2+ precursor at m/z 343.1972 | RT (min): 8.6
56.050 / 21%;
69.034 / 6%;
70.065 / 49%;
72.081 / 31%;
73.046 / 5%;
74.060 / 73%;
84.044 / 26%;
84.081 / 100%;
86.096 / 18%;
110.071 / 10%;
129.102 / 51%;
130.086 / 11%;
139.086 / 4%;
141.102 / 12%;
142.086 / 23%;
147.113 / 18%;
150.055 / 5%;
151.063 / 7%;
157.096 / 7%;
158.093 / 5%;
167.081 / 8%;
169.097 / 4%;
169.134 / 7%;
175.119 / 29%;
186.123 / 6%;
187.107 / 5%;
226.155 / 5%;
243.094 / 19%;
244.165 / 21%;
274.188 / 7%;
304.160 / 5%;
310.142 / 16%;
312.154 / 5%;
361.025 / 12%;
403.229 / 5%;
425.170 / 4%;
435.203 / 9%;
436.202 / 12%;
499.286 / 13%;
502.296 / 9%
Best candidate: SPVSAPK - more likely than not; alternatively TPATAPK - less likely; alternatively SVPSAPK - less likely
Fragment assignments (top candidate): 70.065: Imm-P, 72.081: Imm-V, 84.081: Imm-K-NH3, 129.102: y1-H2O, 130.086: y1-NH3, 147.113: y1, 157.096: a2, 167.081: b2-H2O, 226.155: y2-H2O, 244.165: y2

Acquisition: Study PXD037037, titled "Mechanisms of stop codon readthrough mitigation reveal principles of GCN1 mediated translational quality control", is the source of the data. The study's record names Caenorhabditis elegans and Homo sapiens. Digested with trypsin. MS instrument: Q Exactive HF | fragmentation: HCD.